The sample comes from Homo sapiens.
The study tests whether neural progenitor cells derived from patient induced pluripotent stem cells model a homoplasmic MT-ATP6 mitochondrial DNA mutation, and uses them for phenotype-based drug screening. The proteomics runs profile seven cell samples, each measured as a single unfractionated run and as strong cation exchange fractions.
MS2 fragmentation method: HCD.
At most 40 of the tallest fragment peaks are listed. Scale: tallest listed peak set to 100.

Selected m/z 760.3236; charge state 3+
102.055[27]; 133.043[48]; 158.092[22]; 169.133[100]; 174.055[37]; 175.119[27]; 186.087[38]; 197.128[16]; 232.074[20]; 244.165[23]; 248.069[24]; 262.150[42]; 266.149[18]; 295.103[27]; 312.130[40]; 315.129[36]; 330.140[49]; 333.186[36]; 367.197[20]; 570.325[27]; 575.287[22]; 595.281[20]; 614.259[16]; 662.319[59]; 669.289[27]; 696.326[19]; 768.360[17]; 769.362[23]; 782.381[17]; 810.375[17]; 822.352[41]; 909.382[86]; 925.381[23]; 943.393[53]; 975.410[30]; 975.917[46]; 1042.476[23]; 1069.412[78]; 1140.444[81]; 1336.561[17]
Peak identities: 175.119 = y1 +R, 262.150 = y2 +S, 333.186 = y3 +A, 575.287 = y5 +NQ, 662.319 = y6 +S, 822.352 = y7 +C[Carbamidomethyl], 909.382 = y8 +S, 1069.412 = y9 +C[Carbamidomethyl], 1140.444 = y10 +A, 1336.561 = y12 +PV, 975.410 = y18++, 186.087 = b3 +AGG, 330.140 = b5 +GS, 595.281 = b8 +PPA, 696.326 = b9 +T, 943.393 = b11 +SC[Carbamidomethyl], 312.130 = b5-H2O, 925.381 = b11-H2O, 158.092 = a3, 169.133 = internal PV-CO, 197.128 = internal PV, 232.074 = internal AC[Carbamidomethyl], 248.069 = internal SC[Carbamidomethyl], 266.149 = internal PPA, 367.197 = internal PPAT, 614.259 = internal PPATSC[Carbamidomethyl], 133.043 = immonium C(cam), 975.917 = y18++ isotope
Rank 1: AGGGSPPATSC[Carbamidomethyl]PVAC[Carbamidomethyl]SC[Carbamidomethyl]SNQASR
Match confidence: 0.99
Alternatives: nothing close
Chemical formula: C87H143N31O35S3
Theoretical neutral mass: 2277.9525 Da
Backbone bonds with an ion: 14 of 22
Organism: Homo sapiens
Residues the ladder does not order: A1-G3, G4-S5, P6-A8, S10-C11, P12-V13, N19-Q20